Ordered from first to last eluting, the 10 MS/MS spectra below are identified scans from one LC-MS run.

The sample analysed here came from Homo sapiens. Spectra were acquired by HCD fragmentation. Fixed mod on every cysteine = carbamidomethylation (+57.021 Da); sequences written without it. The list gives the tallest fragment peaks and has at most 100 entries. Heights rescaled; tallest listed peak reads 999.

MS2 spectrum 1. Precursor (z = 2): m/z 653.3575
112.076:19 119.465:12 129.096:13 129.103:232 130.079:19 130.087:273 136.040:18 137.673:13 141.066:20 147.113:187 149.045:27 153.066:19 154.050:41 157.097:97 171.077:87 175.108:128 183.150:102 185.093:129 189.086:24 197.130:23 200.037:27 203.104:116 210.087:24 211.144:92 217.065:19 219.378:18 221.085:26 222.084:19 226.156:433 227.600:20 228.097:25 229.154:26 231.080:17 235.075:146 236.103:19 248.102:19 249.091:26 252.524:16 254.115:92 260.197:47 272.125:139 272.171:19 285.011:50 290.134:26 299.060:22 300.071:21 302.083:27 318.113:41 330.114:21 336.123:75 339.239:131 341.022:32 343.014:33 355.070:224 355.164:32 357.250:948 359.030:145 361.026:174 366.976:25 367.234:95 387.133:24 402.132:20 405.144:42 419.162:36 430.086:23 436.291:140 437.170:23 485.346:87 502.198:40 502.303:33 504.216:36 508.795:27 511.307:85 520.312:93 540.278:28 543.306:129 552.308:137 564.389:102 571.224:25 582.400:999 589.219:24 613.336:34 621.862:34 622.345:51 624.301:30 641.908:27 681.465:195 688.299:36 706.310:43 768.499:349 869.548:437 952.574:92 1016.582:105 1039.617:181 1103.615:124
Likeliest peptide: TTSM(+15.99)TSVPKPLK
Confidence: 0.99
Precursor error: -0.4 ppm
Intensity explained: 74%
Cleavages seen: 10 of 11
Source protein: 26S proteasome non-ATPase regulatory subunit 2 (PSMD2, Q13200)
Marked peaks: 129.103 [y1-H2O], 130.087 [y1-NH3], 147.113 [y1], 171.077 [internal TS-H2O], 175.108 [a2], 183.150 [internal PL-CO], 185.093 [b2-H2O], 189.086 [internal TS], 197.130 [internal VP], 203.104 [b2], 211.144 [internal PL], 217.065 [internal SM(+15.99)-H2O], 226.156 [internal PK], 231.080 [internal M(+15.99)T-H2O], 235.075 [internal SM(+15.99)], 249.091 [internal M(+15.99)T], 260.197 [y2], 272.125 [b3-H2O], 290.134 [b3], 318.113 [internal TSM(+15.99)-H2O], 336.123 [internal TSM(+15.99)], 339.239 [y3-H2O], 357.250 [y3], 419.162 [b4-H2O], 436.291 [internal PKPL], 437.170 [b4], 485.346 [y4], 508.795 [y9++], 520.312 [y10-CH4SO++], 543.306 [y10-H2O++], 552.308 [y10++], 582.400 [y5], 681.465 [y6], 706.310 [b7-H2O], 768.499 [y7], 869.548 [y8], 1016.582 [y9], 1039.617 [y10-CH4SO], 1103.615 [y10]

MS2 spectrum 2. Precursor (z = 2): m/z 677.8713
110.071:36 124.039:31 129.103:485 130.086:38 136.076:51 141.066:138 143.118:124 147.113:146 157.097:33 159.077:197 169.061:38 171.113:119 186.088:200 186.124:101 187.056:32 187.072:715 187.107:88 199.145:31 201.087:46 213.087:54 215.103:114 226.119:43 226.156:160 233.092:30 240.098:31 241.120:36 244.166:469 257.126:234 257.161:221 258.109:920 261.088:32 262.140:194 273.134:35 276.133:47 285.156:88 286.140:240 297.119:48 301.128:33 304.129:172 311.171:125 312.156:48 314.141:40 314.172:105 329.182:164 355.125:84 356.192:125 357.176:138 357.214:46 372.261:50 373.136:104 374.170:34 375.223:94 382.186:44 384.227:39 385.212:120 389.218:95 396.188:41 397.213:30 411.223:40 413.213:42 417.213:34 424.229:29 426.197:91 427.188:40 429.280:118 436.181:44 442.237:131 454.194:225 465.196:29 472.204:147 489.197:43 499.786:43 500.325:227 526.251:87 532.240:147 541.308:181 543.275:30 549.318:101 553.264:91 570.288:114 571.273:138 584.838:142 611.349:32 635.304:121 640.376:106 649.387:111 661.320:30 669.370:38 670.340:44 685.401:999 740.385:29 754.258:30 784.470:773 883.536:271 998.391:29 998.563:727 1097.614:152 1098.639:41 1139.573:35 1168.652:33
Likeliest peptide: GQ(+0.98)AVDVVGQAGKPK
Confidence: 0.99
Precursor error: +2.1 ppm
Intensity explained: 73%
Cleavages seen: 11 of 13
Source protein: 26S proteasome non-ATPase regulatory subunit 2 (PSMD2, Q13200)
Marked peaks: 129.103 [y1-H2O], 130.086 [y1-NH3], 143.118 [internal AV-CO], 147.113 [y1], 157.097 [internal VG], 159.077 [a2], 169.061 [b2-H2O], 171.113 [internal AV], 186.088 [internal GQ], 186.124 [internal GK], 187.072 [b2], 187.107 [internal VD-CO], 199.145 [internal VV], 201.087 [internal Q(+0.98)A], 215.103 [internal VD], 226.156 [y2-H2O], 240.098 [b3-H2O], 244.166 [y2], 257.126 [internal GQA], 257.161 [internal AGK], 258.109 [b3], 285.156 [internal VGQ], 286.140 [internal AVD], 314.172 [internal VDV], 329.182 [a4], 356.192 [internal VGQA], 357.176 [b4], 372.261 [y3], 384.227 [y8-NH3++], 429.280 [y4], 454.194 [b5-H2O], 472.204 [b5], 499.786 [y10++], 500.325 [y5], 543.275 [a6], 549.318 [y11++], 553.264 [b6-H2O], 571.273 [b6], 584.838 [y12++], 611.349 [y6-NH3], 670.340 [b7], 685.401 [y7], 784.470 [y8], 883.536 [y9], 998.563 [y10], 1097.614 [y11], 1168.652 [y12]

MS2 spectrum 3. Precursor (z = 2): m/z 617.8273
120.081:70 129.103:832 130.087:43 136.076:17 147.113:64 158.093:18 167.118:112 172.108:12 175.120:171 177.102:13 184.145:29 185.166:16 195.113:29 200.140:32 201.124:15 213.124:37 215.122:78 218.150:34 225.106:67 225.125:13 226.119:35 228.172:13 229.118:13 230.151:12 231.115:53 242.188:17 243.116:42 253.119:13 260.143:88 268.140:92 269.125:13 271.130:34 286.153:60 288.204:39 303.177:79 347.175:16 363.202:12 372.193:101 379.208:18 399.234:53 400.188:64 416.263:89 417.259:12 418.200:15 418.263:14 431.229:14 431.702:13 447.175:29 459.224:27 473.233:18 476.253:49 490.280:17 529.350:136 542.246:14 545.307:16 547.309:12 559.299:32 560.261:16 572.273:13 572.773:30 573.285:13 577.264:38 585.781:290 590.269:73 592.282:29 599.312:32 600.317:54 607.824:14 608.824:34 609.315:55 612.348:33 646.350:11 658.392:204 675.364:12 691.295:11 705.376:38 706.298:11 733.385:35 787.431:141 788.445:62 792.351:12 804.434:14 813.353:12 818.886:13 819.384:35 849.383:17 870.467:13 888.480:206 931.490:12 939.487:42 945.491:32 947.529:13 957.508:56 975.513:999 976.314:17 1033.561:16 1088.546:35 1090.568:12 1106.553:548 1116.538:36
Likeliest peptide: KMSTEEIIQR
Confidence: 0.99
Precursor error: +1.1 ppm
Intensity explained: 49%
Cleavages seen: 9 of 9
Source protein: 26S proteasome regulatory subunit 6A (PSMC3, P17980)
Marked peaks: 158.093 [y1-NH3], 175.120 [y1], 243.116 [b2-NH3], 260.143 [b2], 286.153 [y2-NH3], 303.177 [y2], 347.175 [b3], 399.234 [y3-NH3], 416.263 [y3], 447.175 [internal STEE], 529.350 [y4], 577.264 [b5], 608.824 [precursor-H2O++], 609.315 [precursor-NH3++], 658.392 [y5], 787.431 [y6], 819.384 [b7], 870.467 [y7-H2O], 888.480 [y7], 957.508 [y8-H2O], 975.513 [y8], 1088.546 [y9-H2O], 1106.553 [y9]

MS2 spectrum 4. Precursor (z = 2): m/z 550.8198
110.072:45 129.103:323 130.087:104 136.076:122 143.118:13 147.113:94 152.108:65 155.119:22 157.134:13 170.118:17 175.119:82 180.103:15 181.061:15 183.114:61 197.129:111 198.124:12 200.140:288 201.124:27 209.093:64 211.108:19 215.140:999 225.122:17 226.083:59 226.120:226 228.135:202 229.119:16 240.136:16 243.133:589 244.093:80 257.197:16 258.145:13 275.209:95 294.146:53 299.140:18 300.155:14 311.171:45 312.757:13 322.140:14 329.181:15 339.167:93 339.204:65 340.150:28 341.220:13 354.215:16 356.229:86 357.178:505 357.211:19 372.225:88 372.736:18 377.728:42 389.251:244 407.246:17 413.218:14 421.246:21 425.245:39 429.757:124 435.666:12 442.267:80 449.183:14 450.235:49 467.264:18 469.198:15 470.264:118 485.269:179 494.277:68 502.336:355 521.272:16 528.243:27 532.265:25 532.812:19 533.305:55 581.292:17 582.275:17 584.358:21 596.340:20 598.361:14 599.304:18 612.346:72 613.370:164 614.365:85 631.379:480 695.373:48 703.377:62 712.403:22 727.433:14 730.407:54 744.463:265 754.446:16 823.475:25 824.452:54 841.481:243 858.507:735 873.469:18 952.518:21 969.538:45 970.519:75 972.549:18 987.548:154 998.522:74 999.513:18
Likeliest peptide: LENIELNKK
Confidence: 0.99
Precursor error: +1.2 ppm
Intensity explained: 76%
Cleavages seen: 8 of 8
Source protein: Eukaryotic translation initiation factor 3 subunit L (EIF3L, Q9Y262)
Marked peaks: 129.103 [y1-H2O], 130.087 [y1-NH3], 147.113 [y1], 200.140 [internal NI-CO], 215.140 [a2], 225.122 [b2-H2O], 226.083 [internal EN-H2O], 228.135 [internal NI], 243.133 [b2], 244.093 [internal EN], 257.197 [y2-H2O], 275.209 [y2], 329.181 [a3], 339.167 [b3-H2O], 340.150 [b3-NH3], 356.229 [internal LNK], 357.178 [b3], 372.225 [y3-NH3], 372.736 [y6++], 389.251 [y3], 421.246 [y7-NH3++], 429.757 [y7++], 442.267 [a4], 470.264 [b4], 485.269 [y8-H2O++], 494.277 [y8++], 502.336 [y4], 581.292 [b5-H2O], 582.275 [b5-NH3], 599.304 [b5], 613.370 [y5-H2O], 631.379 [y5], 727.433 [y6-NH3], 744.463 [y6], 841.481 [y7-NH3], 858.507 [y7], 969.538 [y8-H2O], 970.519 [y8-NH3], 987.548 [y8]

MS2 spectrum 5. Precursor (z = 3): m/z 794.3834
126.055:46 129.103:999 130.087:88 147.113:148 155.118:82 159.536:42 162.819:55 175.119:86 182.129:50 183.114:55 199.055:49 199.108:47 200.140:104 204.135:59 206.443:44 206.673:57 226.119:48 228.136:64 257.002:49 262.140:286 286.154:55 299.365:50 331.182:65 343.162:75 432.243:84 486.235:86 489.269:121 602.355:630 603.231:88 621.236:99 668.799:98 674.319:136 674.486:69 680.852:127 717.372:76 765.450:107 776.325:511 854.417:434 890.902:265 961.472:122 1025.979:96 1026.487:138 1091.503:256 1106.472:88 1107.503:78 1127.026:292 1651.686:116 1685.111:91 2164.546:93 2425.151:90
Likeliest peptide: KAMEVDERPTEQYSDIGGLDK
Confidence: 0.99
Precursor error: +2.8 ppm
Intensity explained: 62%
Cleavages seen: 11 of 20
Source protein: 26S proteasome regulatory subunit 6A (PSMC3, P17980)
Marked peaks: 129.103 [y1-H2O], 130.087 [y1-NH3], 147.113 [y1], 182.129 [b2-H2O], 183.114 [b2-NH3], 199.108 [internal PT], 200.140 [b2], 228.136 [internal IGG], 262.140 [y2], 286.154 [internal ER], 331.182 [b3], 343.162 [internal DIGG], 432.243 [y4], 489.269 [y5], 602.355 [y6], 674.319 [b6], 717.372 [y7], 854.417 [y15++], 961.472 [y17++], 1025.979 [y18++], 1026.487 [y18++ 13C], 1091.503 [y19++], 1127.026 [y20++]

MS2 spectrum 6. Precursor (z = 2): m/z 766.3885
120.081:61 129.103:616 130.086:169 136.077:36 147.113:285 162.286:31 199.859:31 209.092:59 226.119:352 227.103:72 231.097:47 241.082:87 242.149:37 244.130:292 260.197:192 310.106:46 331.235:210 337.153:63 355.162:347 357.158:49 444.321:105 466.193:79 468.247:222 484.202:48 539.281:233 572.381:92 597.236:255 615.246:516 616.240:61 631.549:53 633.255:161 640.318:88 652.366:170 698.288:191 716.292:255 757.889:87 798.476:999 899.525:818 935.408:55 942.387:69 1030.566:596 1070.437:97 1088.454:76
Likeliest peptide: EEDKMTPEQLAIK
Confidence: 0.99
Precursor error: +1.6 ppm
Intensity explained: 82%
Cleavages seen: 8 of 12
Source protein: 26S proteasome non-ATPase regulatory subunit 14 (PSMD14, O00487)
Marked peaks: 129.103 [y1-H2O], 130.086 [y1-NH3], 147.113 [y1], 209.092 [internal PE-H2O], 227.103 [internal PE], 231.097 [a2], 241.082 [b2-H2O], 242.149 [internal QL], 244.130 [internal DK], 260.197 [y2], 331.235 [y3], 337.153 [internal PEQ-H2O], 355.162 [internal PEQ], 444.321 [y4], 468.247 [internal PEQL], 484.202 [b4-H2O], 539.281 [internal PEQLA], 572.381 [y5], 615.246 [b5-H2O], 633.255 [b5], 652.366 [internal PEQLAI], 716.292 [b6-H2O], 798.476 [y7], 899.525 [y8], 942.387 [b8-H2O], 1030.566 [y9], 1070.437 [b9-H2O], 1088.454 [b9]

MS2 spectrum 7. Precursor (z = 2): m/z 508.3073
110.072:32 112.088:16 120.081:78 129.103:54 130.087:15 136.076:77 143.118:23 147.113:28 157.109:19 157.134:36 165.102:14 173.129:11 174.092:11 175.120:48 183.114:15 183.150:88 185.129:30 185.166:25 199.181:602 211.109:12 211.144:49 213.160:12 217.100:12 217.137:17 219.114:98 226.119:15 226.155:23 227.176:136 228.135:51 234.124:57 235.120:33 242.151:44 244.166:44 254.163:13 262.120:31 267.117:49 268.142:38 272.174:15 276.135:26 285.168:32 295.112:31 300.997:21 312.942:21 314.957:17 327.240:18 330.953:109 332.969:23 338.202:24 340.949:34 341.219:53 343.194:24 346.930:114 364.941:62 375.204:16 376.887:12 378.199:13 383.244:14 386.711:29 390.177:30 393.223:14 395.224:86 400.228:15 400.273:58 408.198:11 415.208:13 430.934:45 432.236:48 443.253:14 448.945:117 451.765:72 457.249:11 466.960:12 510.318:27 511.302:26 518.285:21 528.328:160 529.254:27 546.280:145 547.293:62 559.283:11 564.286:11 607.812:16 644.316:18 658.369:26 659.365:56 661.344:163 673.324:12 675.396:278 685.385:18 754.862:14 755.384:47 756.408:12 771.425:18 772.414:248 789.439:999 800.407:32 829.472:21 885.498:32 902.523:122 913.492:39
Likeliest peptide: IINFQRPK
Confidence: 0.99
Precursor error: +2.6 ppm
Intensity explained: 63%
Cleavages seen: 7 of 7
Source protein: 26S proteasome non-ATPase regulatory subunit 12 (PSMD12, O00232)
Marked peaks: 112.088 [imm R-NH3], 120.081 [imm F], 129.103 [y1-H2O], 130.087 [y1-NH3], 147.113 [y1], 199.181 [a2], 226.155 [y2-H2O], 227.176 [b2], 228.135 [internal IN], 234.124 [internal NF-CO], 244.166 [y2], 254.163 [internal RP], 262.120 [internal NF], 276.135 [internal FQ], 285.168 [internal QR], 338.202 [y5++], 341.219 [b3], 375.204 [internal INF], 383.244 [y3-NH3], 386.711 [y6-NH3++], 390.177 [internal NFQ], 395.224 [y6++], 400.273 [y3], 432.236 [internal FQR], 443.253 [y7-NH3++], 451.765 [y7++], 510.318 [y4-H2O], 511.302 [y4-NH3], 528.328 [y4], 546.280 [internal NFQR], 658.369 [y5-NH3], 675.396 [y5], 772.414 [y6-NH3], 789.439 [y6], 885.498 [y7-NH3], 902.523 [y7]

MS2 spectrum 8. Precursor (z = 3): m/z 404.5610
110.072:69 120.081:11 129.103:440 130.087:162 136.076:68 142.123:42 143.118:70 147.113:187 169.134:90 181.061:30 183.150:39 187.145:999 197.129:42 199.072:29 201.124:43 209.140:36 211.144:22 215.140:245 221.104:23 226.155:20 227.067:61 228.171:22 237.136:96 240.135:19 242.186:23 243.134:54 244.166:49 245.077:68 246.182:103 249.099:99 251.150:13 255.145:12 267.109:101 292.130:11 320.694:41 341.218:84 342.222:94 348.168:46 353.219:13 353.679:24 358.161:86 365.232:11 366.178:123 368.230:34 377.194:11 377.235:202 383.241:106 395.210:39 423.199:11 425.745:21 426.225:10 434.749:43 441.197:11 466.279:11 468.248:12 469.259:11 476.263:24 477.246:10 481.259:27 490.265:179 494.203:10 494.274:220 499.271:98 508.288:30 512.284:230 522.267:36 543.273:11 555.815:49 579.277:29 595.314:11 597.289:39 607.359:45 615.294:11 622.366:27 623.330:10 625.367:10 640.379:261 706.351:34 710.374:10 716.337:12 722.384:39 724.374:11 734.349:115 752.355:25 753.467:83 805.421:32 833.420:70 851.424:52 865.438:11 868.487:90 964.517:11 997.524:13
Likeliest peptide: TLEDIKEHVK
Confidence: 0.99
Precursor error: +4.5 ppm
Intensity explained: 75%
Cleavages seen: 9 of 9
Source protein: 26S proteasome non-ATPase regulatory subunit 3 (PSMD3, O43242)
Marked peaks: 110.072 [imm H], 129.103 [y1-H2O], 130.087 [y1-NH3], 147.113 [y1], 187.145 [a2], 197.129 [b2-H2O], 209.140 [internal HV-CO], 215.140 [b2], 227.067 [internal ED-H2O], 228.171 [y2-H2O], 237.136 [internal HV], 242.186 [internal IK], 243.134 [internal LE], 245.077 [internal ED], 246.182 [y2], 249.099 [internal EH-H2O], 267.109 [internal EH], 320.694 [y5++], 348.168 [internal EHV-H2O], 358.161 [internal LED], 365.232 [y3-H2O], 366.178 [internal EHV], 368.230 [y6-H2O++], 377.235 [y6++], 383.241 [y3], 425.745 [y7-H2O++], 434.749 [y7++], 441.197 [b4-H2O], 490.265 [y8-H2O++], 494.274 [y4-H2O], 499.271 [y8++], 508.288 [internal IKEH], 512.284 [y4], 555.815 [y9++], 622.366 [y5-H2O], 640.379 [y5], 753.467 [y6], 868.487 [y7], 997.524 [y8]

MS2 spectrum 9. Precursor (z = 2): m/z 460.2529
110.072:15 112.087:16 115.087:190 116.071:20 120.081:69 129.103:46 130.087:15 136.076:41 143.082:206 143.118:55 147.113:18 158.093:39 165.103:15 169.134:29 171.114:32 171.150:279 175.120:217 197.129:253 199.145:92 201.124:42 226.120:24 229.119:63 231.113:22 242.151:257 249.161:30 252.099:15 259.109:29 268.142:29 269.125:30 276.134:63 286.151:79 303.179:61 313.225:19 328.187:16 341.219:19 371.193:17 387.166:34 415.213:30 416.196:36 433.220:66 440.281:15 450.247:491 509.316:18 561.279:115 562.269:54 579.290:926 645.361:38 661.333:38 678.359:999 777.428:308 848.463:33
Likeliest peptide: AAVVEFQR
Confidence: 0.99
Precursor error: -1.2 ppm
Intensity explained: 86%
Cleavages seen: 7 of 7
Source protein: 26S proteasome non-ATPase regulatory subunit 11 (PSMD11, O00231)
Marked peaks: 112.087 [imm R-NH3], 115.087 [a2], 120.081 [imm F], 143.082 [b2], 143.118 [internal AV-CO], 158.093 [y1-NH3], 171.114 [internal AV], 171.150 [internal VV-CO], 175.120 [y1], 199.145 [internal VV], 201.124 [internal VE-CO], 229.119 [internal VE], 242.151 [b3], 276.134 [internal FQ], 286.151 [y2-NH3], 303.179 [y2], 313.225 [a4], 328.187 [internal VVE], 341.219 [b4], 433.220 [y3-NH3], 450.247 [y3], 561.279 [y4-H2O], 562.269 [y4-NH3], 579.290 [y4], 661.333 [y5-NH3], 678.359 [y5], 777.428 [y6], 848.463 [y7]

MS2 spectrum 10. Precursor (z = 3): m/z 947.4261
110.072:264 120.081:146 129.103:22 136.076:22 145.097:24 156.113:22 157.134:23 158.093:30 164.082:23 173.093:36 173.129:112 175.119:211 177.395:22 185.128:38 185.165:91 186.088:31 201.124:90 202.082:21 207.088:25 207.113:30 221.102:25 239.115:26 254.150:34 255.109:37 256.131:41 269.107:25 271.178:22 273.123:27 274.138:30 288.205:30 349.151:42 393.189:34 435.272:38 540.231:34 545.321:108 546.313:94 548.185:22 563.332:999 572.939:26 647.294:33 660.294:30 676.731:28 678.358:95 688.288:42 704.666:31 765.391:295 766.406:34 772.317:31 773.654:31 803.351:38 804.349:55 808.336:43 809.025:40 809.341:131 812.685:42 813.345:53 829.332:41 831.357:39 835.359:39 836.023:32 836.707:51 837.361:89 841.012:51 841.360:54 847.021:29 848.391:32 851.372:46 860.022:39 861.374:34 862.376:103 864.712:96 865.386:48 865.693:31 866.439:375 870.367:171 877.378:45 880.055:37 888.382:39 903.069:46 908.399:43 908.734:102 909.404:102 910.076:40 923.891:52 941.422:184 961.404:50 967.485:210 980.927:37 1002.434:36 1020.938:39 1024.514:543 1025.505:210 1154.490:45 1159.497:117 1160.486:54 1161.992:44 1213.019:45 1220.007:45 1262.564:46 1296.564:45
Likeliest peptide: SVCHTATVIANSFMHCGTTSDQFLR
Confidence: 0.90
Precursor error: -9.7 ppm
Intensity explained: 52%
Cleavages seen: 9 of 24
Source protein: 26S proteasome non-ATPase regulatory subunit 1 (PSMD1, Q99460)
Marked peaks: 110.072 [imm H], 120.081 [imm F], 145.097 [internal TA-CO], 157.134 [internal IA-CO], 158.093 [y1-NH3], 173.093 [internal TA], 173.129 [internal TV-CO], 175.119 [y1], 185.128 [internal IA], 186.088 [internal AN], 201.124 [internal TV], 202.082 [internal NS], 221.102 [internal HT-H2O], 239.115 [internal HT], 255.109 [internal ANS-H2O], 269.107 [internal MH], 271.178 [y2-NH3], 273.123 [internal ANS], 288.205 [y2], 349.151 [internal NSF], 435.272 [y3], 545.321 [y4-H2O], 563.332 [y4], 678.358 [y5], 765.391 [y6], 835.359 [y14-NH3++], 866.439 [y7], 967.485 [y8], 1024.514 [y9]